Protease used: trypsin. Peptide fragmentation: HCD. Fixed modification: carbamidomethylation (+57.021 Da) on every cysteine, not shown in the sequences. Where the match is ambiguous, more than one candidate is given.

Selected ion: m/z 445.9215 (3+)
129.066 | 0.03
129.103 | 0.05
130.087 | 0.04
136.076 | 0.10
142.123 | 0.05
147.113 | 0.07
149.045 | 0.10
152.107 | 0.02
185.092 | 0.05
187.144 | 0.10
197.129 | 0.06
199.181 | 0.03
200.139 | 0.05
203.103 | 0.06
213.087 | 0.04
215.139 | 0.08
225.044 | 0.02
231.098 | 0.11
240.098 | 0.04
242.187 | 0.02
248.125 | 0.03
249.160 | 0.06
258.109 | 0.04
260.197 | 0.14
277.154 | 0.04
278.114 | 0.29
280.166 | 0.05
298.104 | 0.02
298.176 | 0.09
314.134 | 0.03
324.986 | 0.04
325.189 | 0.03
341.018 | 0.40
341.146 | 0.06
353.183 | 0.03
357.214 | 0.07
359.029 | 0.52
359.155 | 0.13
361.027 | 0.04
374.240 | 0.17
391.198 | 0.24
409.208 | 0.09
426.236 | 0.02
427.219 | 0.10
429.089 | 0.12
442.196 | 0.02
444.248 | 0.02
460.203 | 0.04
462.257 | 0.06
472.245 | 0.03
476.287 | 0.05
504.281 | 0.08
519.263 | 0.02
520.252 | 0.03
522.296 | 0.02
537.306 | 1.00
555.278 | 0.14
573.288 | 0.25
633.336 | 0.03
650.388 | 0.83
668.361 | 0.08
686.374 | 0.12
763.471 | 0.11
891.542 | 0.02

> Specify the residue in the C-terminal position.
Lysine, i.e. K.

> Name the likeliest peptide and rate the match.
LTTEQILYNIK
Est. probability: 0.99
Could also be: none

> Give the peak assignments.
129.103 [y1-H2O], 130.087 [y1-NH3], 136.076 [immonium Y], 147.113 [y1], 185.092 [int TT-H2O], 187.144 [a2], 197.129 [b2-H2O], 203.103 [int TT], 213.087 [int TE-H2O], 215.139 [b2], 231.098 [int TE], 240.098 [int EQ-H2O], 242.187 [y2-H2O], 249.160 [int LY-CO], 258.109 [int EQ], 260.197 [y2], 277.154 [int LY], 278.114 [int YN], 298.176 [b3-H2O], 341.146 [int TEQ-H2O], 357.214 [y3-NH3], 359.155 [int TEQ], 374.240 [y3], 391.198 [int LYN], 427.219 [b4-H2O], 460.203 [int TTEQ], 472.245 [int TEQI], 504.281 [int ILYN], 537.306 [y4], 555.278 [b5-H2O], 573.288 [b5], 650.388 [y5], 668.361 [b6-H2O], 686.374 [b6], 763.471 [y6]

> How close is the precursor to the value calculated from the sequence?
Theoretical m/z = 445.9221, thus error = -1.4 ppm.

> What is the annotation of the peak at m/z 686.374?
The ion observed at m/z 686.374 is b6. It represents the first 6 residues (LTTEQI), charge 1+.